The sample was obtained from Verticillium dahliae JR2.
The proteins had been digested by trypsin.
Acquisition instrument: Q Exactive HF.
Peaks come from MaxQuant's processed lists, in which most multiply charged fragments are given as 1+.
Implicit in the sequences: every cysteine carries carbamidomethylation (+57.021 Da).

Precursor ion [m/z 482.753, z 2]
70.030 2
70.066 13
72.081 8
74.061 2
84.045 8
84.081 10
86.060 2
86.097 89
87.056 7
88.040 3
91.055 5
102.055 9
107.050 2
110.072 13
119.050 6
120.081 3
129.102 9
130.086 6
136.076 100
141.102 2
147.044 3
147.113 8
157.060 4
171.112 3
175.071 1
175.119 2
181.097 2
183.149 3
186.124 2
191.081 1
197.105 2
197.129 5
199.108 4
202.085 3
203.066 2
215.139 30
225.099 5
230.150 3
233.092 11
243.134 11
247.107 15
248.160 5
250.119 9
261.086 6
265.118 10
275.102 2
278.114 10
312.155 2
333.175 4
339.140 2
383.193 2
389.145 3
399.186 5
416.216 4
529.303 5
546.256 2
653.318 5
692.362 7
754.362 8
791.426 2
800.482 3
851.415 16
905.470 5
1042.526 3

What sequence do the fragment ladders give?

Precursor at m/z 482.753 and 2+, hence neutral mass 963.491 Da.

The y series goes from the C-terminus, and its starting value is water plus a proton (19.018):
y1 147.113: +128.095 = K
y2 248.160: +101.047 = T
y(n) 653.318: +405.158 = a gap that this step does not resolve
y(n) 754.362: +101.044 = T
y(n) 851.415: +97.053 = P
Subtract the last y ion from the whole peptide (MH+): 113.08 = L/I

The steps fix LPT(405.158 Da)TK, where a mass stands for residues that they leave open. Read L as L or I.

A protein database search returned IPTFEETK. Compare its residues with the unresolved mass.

FEE accounts for the 405.158 gap (calc. 405.154).
Whole peptide: calculated 963.491 Da, measured 963.491.

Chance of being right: 99%
Peak annotations: 147.113: y_1+, 248.160: y_2+, 653.318: y_5+, 754.362: y_6+, 851.415: y_7+, 129.102: y_1-H2O+, 130.086: y_1-NH3+, 230.150: y_2-H2O+, 183.149: a_2+, 70.066: P immonium, 74.061: T immonium, 84.045: E-H2O immonium, 84.081: K-NH3 immonium, 86.097: L/I immonium, 102.055: E immonium, 120.081: F immonium